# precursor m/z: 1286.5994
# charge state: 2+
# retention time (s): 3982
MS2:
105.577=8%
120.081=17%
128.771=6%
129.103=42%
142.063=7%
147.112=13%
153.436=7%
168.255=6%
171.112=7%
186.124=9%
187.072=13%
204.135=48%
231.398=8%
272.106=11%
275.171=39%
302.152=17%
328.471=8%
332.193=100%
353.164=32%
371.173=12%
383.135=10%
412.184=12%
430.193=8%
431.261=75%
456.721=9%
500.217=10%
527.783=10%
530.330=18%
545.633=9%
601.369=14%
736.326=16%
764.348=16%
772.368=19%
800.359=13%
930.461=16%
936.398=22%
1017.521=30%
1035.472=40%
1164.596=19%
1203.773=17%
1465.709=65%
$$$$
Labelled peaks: {"imm. F": 120.081, "y1-H2O": 129.103, "y1": 147.112, "internal AV": 171.112, "y2-H2O": 186.124, "internal EG": 187.072, "y2": 204.135, "b2": 272.106, "y3": 275.171, "internal FPG": 302.152, "y4": 332.193, "b3-H2O": 353.164, "b3": 371.173, "y5": 431.261, "b4": 500.217, "y6": 530.330, "y7": 601.369, "a8": 772.368, "b8": 800.359, "y11": 1017.521, "y12": 1164.596, "y15": 1465.709}
Potential peptides:
1) C[Pyro-carbamidomethyl]KVEGSGVC[Carbamidomethyl]FPGFFTGEEAVVGAGK - 0.75
2) none of these - 0.25
Measured neutral mass: 2571.184 Da

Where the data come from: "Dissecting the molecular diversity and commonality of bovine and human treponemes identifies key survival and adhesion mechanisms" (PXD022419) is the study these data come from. Conditions of this sample: organism: Treponema pedis; material: cell pellet. The protease here was trypsin. Acquired on Q Exactive.